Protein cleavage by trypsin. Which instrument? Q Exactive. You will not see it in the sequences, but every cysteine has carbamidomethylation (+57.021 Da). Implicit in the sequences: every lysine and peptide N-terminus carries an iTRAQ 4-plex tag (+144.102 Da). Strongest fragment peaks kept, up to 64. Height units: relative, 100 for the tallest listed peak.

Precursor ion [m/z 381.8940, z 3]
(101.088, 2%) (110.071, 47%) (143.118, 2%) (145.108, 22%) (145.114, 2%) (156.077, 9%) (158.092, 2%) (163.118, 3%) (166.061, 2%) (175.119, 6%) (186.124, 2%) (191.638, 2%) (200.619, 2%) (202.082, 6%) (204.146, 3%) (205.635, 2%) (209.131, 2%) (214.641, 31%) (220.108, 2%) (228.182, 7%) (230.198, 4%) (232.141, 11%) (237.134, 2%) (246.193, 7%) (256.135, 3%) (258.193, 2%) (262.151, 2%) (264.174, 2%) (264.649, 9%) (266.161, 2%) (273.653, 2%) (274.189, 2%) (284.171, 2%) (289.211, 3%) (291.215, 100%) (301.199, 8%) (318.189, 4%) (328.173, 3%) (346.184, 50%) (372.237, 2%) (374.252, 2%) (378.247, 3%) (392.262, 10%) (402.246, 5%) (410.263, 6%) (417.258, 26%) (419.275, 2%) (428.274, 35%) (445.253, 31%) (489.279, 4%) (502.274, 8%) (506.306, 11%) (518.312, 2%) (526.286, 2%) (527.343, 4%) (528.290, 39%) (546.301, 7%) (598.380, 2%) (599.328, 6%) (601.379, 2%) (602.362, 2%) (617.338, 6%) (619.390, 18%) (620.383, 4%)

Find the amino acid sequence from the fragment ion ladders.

The 3+ precursor at m/z 381.8940 corresponds to a neutral mass of 1142.660 Da.

In the y series, reading runs from the C-terminus and begins at water plus a proton (19.018):
y1 291.215: +272.197 = K(+144.10)
y2 428.274: +137.059 = H
y3 527.343: +99.069 = V
y4 598.380: +71.037 = A
Last y ion to MH+: 545.29 = an unresolved gap

Beginning at a proton (1.007), read the b ions from the N-terminus:
b1 232.141: +231.134 = S with the terminal +144.10
b2 346.184: +114.043 = N
b3 445.253: +99.069 = V
b4 546.301: +101.048 = T
b5 617.338: +71.037 = A
Subtract the last b ion from the whole peptide (MH+, less water): 508.32 = an unresolved gap

Sequence matched: SNVTAVHK (theoretical mass 1142.665 Da).

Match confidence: 99%
Identified fragments:
| m/z | ion |
|---|---|
| 291.215 | y1 |
| 428.274 | y2 |
| 214.641 | y2++ |
| 527.343 | y3 |
| 264.174 | y3++ |
| 598.380 | y4 |
| 232.141 | b1 |
| 346.184 | b2 |
| 445.253 | b3 |
| 546.301 | b4 |
| 617.338 | b5 |
| 274.189 | y1-NH3 |
| 410.263 | y2-H2O |
| 328.173 | b2-H2O |
| 528.290 | b4-H2O |
| 599.328 | b5-H2O |
| 204.146 | a1 |
| 318.189 | a2 |
| 417.258 | a3 |
| 237.134 | internal VH |
| 110.071 | imm(H) |
| 145.108 | intact tag |